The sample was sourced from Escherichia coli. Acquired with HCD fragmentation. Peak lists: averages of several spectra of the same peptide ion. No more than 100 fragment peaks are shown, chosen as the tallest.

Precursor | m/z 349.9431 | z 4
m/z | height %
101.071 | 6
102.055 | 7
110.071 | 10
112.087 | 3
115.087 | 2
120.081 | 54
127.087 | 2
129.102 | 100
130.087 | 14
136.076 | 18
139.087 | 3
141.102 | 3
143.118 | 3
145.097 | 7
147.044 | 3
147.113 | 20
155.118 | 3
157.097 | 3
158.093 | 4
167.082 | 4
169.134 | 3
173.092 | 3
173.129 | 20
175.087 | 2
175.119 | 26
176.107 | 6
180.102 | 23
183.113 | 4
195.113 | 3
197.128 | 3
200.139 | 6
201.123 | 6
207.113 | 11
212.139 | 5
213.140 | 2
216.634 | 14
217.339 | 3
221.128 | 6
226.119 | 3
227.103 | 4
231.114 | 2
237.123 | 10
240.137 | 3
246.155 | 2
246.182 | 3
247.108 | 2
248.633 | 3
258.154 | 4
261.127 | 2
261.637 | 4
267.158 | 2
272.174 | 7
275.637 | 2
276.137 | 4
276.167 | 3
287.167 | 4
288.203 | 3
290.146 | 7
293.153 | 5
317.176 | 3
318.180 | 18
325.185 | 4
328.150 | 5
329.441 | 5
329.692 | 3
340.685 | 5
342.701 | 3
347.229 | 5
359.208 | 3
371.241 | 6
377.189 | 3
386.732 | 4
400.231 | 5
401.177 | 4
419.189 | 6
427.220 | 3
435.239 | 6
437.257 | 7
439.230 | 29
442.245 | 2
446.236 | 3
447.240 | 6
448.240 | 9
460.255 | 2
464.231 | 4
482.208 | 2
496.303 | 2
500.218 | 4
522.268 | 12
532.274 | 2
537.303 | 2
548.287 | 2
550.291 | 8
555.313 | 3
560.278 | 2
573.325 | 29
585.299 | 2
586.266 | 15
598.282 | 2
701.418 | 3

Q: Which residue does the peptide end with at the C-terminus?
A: Lysine, written K.

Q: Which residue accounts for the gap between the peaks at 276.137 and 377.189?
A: Gap 101.052: threonine (T), residue mass 101.048.

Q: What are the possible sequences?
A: M[+15.9949]KTFTAKPETVK
How sure: 99%

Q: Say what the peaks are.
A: 102.06 (immonium E), 120.08 (immonium F), 129.10 (y1-H2O), 130.09 (y1-NH3), 147.11 (y1), 212.14 (b2-CH4SO), 246.18 (y2), 276.14 (b2), 287.17 (y5^2+), 328.15 (internal PET), 342.70 (y6-NH3^2+), 347.23 (y3), 377.19 (b3), 386.73 (y7^2+), 427.22 (internal PETV), 437.26 (y8^2+), 460.26 (b4-CH4SO), 555.31 (y5-H2O), 573.33 (y5), 701.42 (y6)

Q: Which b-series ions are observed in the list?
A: b2 and b3.

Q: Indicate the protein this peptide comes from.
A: Large ribosomal subunit protein uL13 (rplM, P0AA10), residues 1 to 12.

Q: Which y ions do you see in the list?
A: y1, y2, y3, y5, y6, y7 and y8.